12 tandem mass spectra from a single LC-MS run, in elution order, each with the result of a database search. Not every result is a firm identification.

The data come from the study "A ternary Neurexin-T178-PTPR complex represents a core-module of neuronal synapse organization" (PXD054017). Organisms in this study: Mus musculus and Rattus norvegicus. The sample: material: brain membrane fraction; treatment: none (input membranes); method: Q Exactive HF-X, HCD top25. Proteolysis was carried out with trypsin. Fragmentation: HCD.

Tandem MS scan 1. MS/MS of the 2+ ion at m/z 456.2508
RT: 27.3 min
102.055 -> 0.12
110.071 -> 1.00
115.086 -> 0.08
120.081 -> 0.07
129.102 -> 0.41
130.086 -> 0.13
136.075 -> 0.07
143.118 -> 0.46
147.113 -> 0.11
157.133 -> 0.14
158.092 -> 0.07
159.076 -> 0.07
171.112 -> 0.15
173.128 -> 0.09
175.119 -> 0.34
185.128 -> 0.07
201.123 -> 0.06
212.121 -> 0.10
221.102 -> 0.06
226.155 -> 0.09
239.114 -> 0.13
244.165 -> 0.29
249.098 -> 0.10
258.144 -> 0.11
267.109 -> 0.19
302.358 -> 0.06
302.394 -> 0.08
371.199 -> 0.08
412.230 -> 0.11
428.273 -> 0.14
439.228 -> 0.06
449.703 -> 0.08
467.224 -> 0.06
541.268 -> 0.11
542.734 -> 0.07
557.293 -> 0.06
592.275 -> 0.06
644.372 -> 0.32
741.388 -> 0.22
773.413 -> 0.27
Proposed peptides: {"GLSLEHQK": "highly likely"}
Peaks accounted for:
ion	m/z
y1	147.113
y3	412.230
y4	541.268
y6	741.388
y6++	371.199
b2	171.112
b3	258.144
y1-H2O	129.102
y1-NH3	130.086
a2	143.118
internal-SLEH	467.224
immonium E	102.055
immonium H	110.071

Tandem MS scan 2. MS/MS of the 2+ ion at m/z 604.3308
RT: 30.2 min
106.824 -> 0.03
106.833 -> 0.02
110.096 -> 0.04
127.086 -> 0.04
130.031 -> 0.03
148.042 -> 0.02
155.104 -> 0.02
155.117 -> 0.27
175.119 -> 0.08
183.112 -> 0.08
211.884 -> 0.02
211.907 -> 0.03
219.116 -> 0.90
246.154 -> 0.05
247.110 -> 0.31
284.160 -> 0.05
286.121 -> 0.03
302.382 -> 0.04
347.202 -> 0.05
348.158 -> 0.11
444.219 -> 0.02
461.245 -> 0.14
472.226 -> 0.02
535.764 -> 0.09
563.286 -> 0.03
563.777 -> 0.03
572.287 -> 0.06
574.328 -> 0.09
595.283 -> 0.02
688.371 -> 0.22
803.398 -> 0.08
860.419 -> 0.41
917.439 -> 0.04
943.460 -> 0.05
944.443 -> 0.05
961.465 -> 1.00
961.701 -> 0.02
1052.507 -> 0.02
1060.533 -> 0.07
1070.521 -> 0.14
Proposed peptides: {"M[+15.9949]VTLVISIC[+57.0215]R": "about even"}
Peaks accounted for:
ion	m/z
y1	175.119
b2	247.110
b3	348.158
b4	461.245
b2-CH4SO	183.112
b3-CH4SO	284.160
a2	219.116
Likely also present: M[+15.9949]VTGDNINTAR (2+, m/z 604.29): y2 246.154, y3 347.202, y5 574.328, y6 688.371, y7 803.398, y8 860.419, y9 961.465, y10 1060.533

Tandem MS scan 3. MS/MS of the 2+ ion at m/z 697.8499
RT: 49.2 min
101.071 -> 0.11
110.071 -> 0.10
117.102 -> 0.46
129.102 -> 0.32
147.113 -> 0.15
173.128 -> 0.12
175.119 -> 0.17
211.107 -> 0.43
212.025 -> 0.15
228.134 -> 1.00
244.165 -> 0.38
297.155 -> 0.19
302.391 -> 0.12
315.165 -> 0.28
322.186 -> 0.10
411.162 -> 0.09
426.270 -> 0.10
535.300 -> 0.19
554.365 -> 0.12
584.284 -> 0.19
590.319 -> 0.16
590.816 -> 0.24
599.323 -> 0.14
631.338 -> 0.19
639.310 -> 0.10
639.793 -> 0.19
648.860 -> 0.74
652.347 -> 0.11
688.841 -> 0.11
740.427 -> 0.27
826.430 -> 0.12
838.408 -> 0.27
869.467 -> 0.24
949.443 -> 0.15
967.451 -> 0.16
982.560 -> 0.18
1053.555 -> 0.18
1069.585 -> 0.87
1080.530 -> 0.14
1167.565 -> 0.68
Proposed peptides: no reliable match

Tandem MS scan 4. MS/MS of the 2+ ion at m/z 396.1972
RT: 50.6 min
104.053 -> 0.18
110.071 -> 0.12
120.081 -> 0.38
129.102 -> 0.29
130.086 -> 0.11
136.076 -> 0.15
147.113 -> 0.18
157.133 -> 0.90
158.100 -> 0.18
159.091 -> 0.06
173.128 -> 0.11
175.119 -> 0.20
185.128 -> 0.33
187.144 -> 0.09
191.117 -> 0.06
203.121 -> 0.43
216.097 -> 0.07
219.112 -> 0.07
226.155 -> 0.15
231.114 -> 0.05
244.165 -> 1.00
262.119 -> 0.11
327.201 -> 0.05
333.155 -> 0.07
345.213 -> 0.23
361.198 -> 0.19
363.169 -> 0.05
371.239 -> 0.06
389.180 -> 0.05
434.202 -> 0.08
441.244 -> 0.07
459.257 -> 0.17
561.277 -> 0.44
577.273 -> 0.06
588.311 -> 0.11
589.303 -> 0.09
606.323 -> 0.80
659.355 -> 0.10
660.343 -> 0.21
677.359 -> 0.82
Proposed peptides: unknown

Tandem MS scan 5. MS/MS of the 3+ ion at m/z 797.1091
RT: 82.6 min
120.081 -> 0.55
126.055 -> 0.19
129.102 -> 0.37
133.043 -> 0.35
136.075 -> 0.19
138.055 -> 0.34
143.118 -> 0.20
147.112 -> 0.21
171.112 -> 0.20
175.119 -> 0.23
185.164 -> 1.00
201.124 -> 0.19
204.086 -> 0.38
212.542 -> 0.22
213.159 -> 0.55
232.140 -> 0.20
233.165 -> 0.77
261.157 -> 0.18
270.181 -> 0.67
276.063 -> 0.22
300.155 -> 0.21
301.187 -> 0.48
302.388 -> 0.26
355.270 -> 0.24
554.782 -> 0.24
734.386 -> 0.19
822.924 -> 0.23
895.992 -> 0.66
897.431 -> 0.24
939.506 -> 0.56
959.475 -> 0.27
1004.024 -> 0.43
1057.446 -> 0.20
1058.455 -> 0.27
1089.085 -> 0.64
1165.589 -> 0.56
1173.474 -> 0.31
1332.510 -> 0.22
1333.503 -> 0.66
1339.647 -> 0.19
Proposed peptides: {"VLGLESPLISSKPQSHSLNTPGK": "highly likely"}
Peaks accounted for:
ion	m/z
y1	147.112
y3	301.187
y11	1165.589
y14++	734.386
y17++	895.992
y18++	939.506
y19++	1004.024
y21++	1089.085
b2	213.159
b3	270.181
y1-H2O	129.102
a2	185.164
internal-LG-CO	143.118
internal-LG	171.112
internal-IS	201.124
internal-GLE	300.155

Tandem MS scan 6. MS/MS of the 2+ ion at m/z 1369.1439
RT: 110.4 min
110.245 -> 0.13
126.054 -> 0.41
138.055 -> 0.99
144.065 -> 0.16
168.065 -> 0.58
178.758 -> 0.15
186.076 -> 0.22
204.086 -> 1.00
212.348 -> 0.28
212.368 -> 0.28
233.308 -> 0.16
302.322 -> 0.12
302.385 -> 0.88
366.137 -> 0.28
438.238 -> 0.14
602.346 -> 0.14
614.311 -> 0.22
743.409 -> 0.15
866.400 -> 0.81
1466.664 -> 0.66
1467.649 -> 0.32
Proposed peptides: no confident match

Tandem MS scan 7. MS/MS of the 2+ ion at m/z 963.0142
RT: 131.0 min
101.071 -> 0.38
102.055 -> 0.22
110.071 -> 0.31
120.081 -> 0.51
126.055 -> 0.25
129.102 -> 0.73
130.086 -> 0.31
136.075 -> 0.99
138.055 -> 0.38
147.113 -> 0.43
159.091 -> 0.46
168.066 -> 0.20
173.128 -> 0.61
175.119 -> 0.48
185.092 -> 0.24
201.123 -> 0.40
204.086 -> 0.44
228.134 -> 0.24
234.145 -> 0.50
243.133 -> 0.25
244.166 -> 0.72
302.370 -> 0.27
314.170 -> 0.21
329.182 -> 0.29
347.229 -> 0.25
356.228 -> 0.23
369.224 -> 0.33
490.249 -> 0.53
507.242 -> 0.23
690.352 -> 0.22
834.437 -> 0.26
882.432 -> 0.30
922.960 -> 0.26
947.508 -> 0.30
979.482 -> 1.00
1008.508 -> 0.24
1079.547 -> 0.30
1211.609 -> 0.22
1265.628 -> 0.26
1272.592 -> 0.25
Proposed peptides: {"KGAVSSALYMAWLEALSK": "highly likely"}
Peaks accounted for:
ion	m/z
y1	147.113
y2	234.145
y3	347.229
y10	1211.609
b4	356.228
b10	1008.508
b11	1079.547
b12	1265.628
y1-H2O	129.102
y1-NH3	130.086
internal-GAV	228.134
internal-LEA	314.170
immonium E	102.055
immonium Y	136.075
immonium W	159.091

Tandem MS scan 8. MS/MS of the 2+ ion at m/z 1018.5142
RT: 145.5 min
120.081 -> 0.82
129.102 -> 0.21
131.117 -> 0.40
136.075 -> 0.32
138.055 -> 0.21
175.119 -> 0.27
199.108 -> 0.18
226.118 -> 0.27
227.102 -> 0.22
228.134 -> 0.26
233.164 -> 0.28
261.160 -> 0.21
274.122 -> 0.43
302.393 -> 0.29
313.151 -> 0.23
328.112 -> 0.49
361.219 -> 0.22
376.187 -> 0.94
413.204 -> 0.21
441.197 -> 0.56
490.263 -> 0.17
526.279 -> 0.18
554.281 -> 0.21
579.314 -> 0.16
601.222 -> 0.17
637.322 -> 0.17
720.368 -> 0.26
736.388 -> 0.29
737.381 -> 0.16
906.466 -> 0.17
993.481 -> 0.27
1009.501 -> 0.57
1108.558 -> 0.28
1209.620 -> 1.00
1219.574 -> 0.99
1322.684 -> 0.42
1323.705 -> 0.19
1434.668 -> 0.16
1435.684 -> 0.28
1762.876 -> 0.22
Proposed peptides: {"LC[+57.0215]PDDLITVMDAITFSPK": "highly likely"}
Peaks accounted for:
ion	m/z
y5	579.314
y9	1009.501
y10	1108.558
y11	1209.620
y12	1322.684
y16	1762.876
b2	274.122
b5	601.222
y1-H2O	129.102
internal-PDD	328.112
internal-PDDL	441.197
internal-PDDLI	554.281
immonium F	120.081
y12 isotope	1323.705
Likely also present: FLDMPQSPLFTLNLNTPESWMVESVR (3+, m/z 1017.84): y1 175.119, b2 261.160, y3 361.219, b3 376.187, y4 490.263, y6 720.368, y8 993.481, y10 1219.574, y12 1434.668

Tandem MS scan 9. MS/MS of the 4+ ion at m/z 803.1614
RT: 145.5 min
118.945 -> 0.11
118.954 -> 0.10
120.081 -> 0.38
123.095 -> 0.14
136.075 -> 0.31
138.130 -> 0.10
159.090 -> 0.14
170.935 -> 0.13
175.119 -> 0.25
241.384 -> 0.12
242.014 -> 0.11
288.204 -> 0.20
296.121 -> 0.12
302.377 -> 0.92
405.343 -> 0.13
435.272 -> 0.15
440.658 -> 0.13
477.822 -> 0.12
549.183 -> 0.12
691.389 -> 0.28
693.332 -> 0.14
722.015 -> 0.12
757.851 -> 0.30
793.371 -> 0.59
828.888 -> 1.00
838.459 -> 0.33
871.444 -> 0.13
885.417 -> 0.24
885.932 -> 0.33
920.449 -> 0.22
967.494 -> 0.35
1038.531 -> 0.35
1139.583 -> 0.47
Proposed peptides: {"YQHFLRDPQEAEAALSTLTAEFQQFLR": "highly likely"}
Peaks accounted for:
ion	m/z
y1	175.119
y2	288.204
y3	435.272
y5	691.389
y6	838.459
y7	967.494
y8	1038.531
y9	1139.583
b11++	693.332
b12++	757.851
b13++	793.371
b14++	828.888
b15++	885.417
b16-NH3++	920.449
immonium F	120.081
immonium Y	136.075
b15++ isotope	885.932

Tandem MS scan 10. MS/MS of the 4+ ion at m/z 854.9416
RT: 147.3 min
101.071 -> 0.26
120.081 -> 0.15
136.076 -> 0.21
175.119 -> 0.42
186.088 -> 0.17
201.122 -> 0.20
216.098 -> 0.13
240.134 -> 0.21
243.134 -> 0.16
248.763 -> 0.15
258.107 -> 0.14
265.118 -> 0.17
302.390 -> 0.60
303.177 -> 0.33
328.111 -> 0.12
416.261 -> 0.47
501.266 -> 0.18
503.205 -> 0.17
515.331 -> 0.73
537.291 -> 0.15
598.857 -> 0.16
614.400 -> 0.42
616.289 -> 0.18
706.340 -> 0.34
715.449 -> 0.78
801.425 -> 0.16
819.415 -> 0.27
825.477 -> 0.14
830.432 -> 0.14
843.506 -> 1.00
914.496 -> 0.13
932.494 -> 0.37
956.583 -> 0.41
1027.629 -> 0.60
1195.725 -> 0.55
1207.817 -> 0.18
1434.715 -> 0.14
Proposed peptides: {"YTLEQALLSASQEIEMNADNPAAIQTVVLQR": "almost certain"}
Peaks accounted for:
ion	m/z
y1	175.119
y2	303.177
y3	416.261
y4	515.331
y5	614.400
y6	715.449
y7	843.506
y8	956.583
y9	1027.629
y11	1195.725
b2	265.118
b6	706.340
b7	819.415
b8	932.494
b13	1434.715
b7-H2O	801.425
b8-H2O	914.496
internal-NA	186.088
internal-LS	201.122
internal-SQ	216.098
internal-PAA	240.134
internal-LE	243.134
internal-EQ	258.107
immonium Q	101.071
immonium Y	136.076

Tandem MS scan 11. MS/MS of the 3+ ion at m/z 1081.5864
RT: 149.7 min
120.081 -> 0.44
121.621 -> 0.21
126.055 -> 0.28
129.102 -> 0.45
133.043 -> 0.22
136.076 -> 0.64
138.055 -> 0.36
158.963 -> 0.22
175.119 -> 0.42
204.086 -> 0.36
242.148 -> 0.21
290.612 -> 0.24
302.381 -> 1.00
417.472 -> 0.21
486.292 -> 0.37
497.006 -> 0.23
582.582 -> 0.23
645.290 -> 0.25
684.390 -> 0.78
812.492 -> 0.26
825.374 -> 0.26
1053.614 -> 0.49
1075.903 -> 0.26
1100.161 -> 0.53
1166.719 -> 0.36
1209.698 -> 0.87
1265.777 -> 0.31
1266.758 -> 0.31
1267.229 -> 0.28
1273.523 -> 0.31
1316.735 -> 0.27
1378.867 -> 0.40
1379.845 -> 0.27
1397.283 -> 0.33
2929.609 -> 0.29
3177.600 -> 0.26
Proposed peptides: {"YGTEC[+57.0215]TLGYLDLLEHVLVILQKPTPELK": "highly likely"}
Peaks accounted for:
ion	m/z
y4	486.292
y6	684.390
y7	812.492
y9	1053.614
y10	1166.719
y11	1265.777
y12	1378.867
y21++	1209.698
y23++	1316.735
b7	825.374
b11	1273.523
y1-H2O	129.102
parent-NH3+++	1075.903
internal-LQ	242.148
immonium C(cam)	133.043
immonium Y	136.076

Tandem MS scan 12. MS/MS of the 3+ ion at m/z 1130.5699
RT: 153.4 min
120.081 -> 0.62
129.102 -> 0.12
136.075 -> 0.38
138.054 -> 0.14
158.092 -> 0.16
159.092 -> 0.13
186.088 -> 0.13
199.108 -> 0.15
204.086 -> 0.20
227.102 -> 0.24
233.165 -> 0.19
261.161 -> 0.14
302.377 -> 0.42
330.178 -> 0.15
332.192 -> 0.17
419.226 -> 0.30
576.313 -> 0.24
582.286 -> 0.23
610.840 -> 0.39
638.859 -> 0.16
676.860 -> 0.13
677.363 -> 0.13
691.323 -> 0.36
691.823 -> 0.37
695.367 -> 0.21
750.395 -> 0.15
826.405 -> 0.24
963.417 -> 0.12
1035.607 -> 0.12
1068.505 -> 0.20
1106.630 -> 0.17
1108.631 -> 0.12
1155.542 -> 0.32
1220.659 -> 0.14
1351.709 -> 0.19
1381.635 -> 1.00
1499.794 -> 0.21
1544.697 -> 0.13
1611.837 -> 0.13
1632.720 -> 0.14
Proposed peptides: {"NAPSLLIHFINMFLFSYPESGNAMLYSGQK": "highly likely"}
Peaks accounted for:
ion	m/z
y3	332.192
y4	419.226
y5	582.286
y6	695.367
y7	826.405
y10	1068.505
y11	1155.542
y13	1381.635
y13++	691.323
y14	1544.697
b2	186.088
b10	1106.630
b11	1220.659
b11++	610.840
b12	1351.709
y1-H2O	129.102
y6-H2O	677.363
a2	158.092
internal-PE-CO	199.108
internal-PE	227.102
internal-FI-CO	233.165
internal-FI	261.161
immonium F	120.081
immonium Y	136.075
y13++ isotope	691.823